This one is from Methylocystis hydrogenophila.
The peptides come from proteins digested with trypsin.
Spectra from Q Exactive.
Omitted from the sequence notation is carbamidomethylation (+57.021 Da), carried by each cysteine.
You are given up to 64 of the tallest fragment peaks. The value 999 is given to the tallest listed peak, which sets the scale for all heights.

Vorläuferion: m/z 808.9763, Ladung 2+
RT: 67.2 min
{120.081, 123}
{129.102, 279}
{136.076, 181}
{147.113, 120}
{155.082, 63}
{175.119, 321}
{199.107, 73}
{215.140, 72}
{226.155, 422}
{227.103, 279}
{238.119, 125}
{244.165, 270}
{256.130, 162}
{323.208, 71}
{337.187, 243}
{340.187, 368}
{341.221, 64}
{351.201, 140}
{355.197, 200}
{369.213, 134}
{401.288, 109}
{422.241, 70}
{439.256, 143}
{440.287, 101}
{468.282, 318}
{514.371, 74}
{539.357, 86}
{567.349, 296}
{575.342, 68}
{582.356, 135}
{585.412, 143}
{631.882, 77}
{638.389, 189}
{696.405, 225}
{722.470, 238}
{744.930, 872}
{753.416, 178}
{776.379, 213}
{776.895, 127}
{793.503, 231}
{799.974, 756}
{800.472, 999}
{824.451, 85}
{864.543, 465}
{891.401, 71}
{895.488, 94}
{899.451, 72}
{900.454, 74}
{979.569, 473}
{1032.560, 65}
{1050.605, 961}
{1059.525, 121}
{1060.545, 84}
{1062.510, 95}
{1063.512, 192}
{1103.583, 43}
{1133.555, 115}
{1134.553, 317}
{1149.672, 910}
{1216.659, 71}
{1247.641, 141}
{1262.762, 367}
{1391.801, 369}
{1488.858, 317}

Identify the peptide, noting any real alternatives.
KPEIVADAAHAILIR (0.99)

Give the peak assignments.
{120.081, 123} [?]
{129.102, 279} [?]
{136.076, 181} [?]
{147.113, 120} [?]
{155.082, 63} [?]
{175.119, 321} [y1]
{199.107, 73} [int(PE-CO)]
{215.140, 72} [?]
{226.155, 422} [b2]
{227.103, 279} [int(PE)]
{238.119, 125} [?]
{244.165, 270} [?]
{256.130, 162} [?]
{323.208, 71} [?]
{337.187, 243} [b3-H2O]
{340.187, 368} [int(PEI)]
{341.221, 64} [?]
{351.201, 140} [?]
{355.197, 200} [b3]
{369.213, 134} [?]
{401.288, 109} [y3]
{422.241, 70} [?]
{439.256, 143} [int(PEIV)]
{440.287, 101} [a4]
{468.282, 318} [b4]
{514.371, 74} [y4]
{539.357, 86} [a5]
{567.349, 296} [b5]
{575.342, 68} [y11²⁺]
{582.356, 135} [?]
{585.412, 143} [y5]
{631.882, 77} [y12²⁺]
{638.389, 189} [b6]
{696.405, 225} [y13²⁺]
{722.470, 238} [y6]
{744.930, 872} [y14²⁺]
{753.416, 178} [b7]
{776.379, 213} [?]
{776.895, 127} [?]
{793.503, 231} [y7]
{799.974, 756} [precursor-H2O²⁺]
{800.472, 999} [precursor-NH3²⁺]
{824.451, 85} [b8]
{864.543, 465} [y8]
{891.401, 71} [?]
{895.488, 94} [b9]
{899.451, 72} [?]
{900.454, 74} [?]
{979.569, 473} [y9]
{1032.560, 65} [?]
{1050.605, 961} [y10]
{1059.525, 121} [?]
{1060.545, 84} [?]
{1062.510, 95} [?]
{1063.512, 192} [?]
{1103.583, 43} [b11]
{1133.555, 115} [?]
{1134.553, 317} [?]
{1149.672, 910} [y11]
{1216.659, 71} [b12]
{1247.641, 141} [?]
{1262.762, 367} [y12]
{1391.801, 369} [y13]
{1488.858, 317} [y14]

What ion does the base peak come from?
The ion precursor-NH3²⁺ gives the peak at m/z 800.472; it corresponds to the whole peptide after loss of ammonia.

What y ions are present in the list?
y1, y3, y4, y5, y6, y7, y8, y9, y10, y11, y12, y13 and y14.

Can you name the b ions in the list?
b2, b3, b4, b5, b6, b7, b8, b9, b11 and b12.

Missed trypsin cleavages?
No site was missed.